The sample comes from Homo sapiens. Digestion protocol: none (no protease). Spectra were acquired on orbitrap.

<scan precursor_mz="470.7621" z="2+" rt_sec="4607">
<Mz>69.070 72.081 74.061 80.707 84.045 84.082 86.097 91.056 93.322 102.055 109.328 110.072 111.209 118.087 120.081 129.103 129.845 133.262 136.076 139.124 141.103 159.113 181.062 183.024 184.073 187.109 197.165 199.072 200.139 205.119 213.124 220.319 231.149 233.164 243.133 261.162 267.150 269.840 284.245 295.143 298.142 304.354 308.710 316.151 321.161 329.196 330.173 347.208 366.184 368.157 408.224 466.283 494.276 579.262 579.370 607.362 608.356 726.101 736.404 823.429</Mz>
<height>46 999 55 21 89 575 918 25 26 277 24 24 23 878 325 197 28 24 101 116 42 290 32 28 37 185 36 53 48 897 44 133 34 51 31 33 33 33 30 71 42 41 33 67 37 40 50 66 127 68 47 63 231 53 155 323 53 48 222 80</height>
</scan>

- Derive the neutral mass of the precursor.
  From (m/z − 1.00728) × 2 we get 939.510 Da.

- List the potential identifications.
  KAFFIESV (99%)

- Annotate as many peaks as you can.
  imm V	72.081
imm E-H2O	84.045
imm K-NH3	84.082
imm L/I	86.097
imm E	102.055
y_1	118.087
imm F	120.081
y_2-H2O	187.109
b_2	200.139
y_2	205.119
int(FI-CO)	233.164
int(IE)	243.133
int(FI)	261.162
int(FF-CO)	267.150
int(FF)	295.143
y_3-H2O	316.151
b_3-H2O	329.196
b_3	347.208
int(AFF)	366.184
a_4	466.283
b_4	494.276
a_5	579.370
b_5	607.362
b_6	736.404
b_7	823.429

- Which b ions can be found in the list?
  b2, b3, b4, b5, b6 and b7.

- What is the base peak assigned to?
  m/z 72.081: imm V, the immonium ion of valine.